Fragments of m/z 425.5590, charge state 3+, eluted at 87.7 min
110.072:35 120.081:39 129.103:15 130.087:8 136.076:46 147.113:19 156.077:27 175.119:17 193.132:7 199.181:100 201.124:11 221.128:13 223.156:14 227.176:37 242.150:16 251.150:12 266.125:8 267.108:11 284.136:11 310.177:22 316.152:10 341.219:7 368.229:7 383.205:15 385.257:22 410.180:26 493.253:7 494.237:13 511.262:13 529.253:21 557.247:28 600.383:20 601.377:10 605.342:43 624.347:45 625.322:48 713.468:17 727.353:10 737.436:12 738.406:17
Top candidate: H[Carbamidomethyl]SQFIGYPIR
Confidence in the match: moderate, 65%
Other candidates: [Carbamidomethyl]-HSQFIGYPIR - very low, 5%
Annotated peaks for the first candidate:
H immonium	110.07
F immonium	120.08
Y immonium	136.08
y1	175.12
y3²⁺	193.13
y3-NH3	368.23
y3	385.26
b3	410.18
b8²⁺	494.24
a4	529.25
b4	557.25
y5	605.34
b6	727.35

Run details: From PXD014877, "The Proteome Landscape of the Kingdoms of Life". Automated in-StageTip (PreOmics iST) lysis, reduction and alkylation at 95 °C, trypsin/LysC digestion; eukaryotic peptides fractionated into 8 high-pH reversed-phase fractions; nanoLC on uPAC micropillar columns, label-free DDA on Q Exactive HF-X. Sample conditions: organism: Gallus gallus; fraction: high-pH fraction 7. The peptides result from digestion with trypsin. Fragmented using HCD.